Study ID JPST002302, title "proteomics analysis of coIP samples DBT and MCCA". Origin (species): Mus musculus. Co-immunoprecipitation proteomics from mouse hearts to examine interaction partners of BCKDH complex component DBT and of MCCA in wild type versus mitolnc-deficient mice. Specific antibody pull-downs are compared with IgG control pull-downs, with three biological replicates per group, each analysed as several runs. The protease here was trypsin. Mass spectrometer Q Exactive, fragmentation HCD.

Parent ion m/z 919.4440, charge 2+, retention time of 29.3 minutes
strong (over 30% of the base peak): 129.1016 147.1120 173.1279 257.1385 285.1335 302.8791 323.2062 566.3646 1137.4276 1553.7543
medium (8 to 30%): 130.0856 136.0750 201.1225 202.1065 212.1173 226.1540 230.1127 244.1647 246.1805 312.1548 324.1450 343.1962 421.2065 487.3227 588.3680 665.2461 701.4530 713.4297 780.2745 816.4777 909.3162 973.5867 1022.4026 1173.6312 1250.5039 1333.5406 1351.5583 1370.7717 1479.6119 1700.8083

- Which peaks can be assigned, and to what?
  147.1120 → y1+
246.1805 → y2+
487.3227 → y4+
588.3680 → y5+
701.4530 → y6+
816.4777 → y7+
1173.6312 → y10+
1553.7543 → y13+
1700.8083 → y14+
285.1335 → b2+
665.2461 → b5+
780.2745 → b6+
909.3162 → b7+
1022.4026 → b8+
1137.4276 → b9+
1250.5039 → b10+
1351.5583 → b11+
1479.6119 → b12+
129.1016 → y1-H2O+
130.0856 → y1-NH3+
324.1450 → b3-H2O+
1333.5406 → b11-H2O+
257.1385 → a2+
230.1127 → internal TQ
343.1962 → internal LTQ
136.0750 → imm. Y

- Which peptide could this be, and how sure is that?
    HFGYC[Carbamidomethyl]DEIDLTQLVK | 0.99

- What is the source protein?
  Lipoamide acyltransferase component of branched-chain alpha-keto acid dehydrogenase complex, mitochondrial (Dbt, P53395), residues 275 to 289.

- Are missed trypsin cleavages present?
  No.

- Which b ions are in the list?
  b2, b5, b6, b7, b8, b9, b10, b11 and b12.

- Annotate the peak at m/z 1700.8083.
  That's y14+ at m/z 1700.8083, in other words the last 14 residues (FGYCDEIDLTQLVK), charge 1+.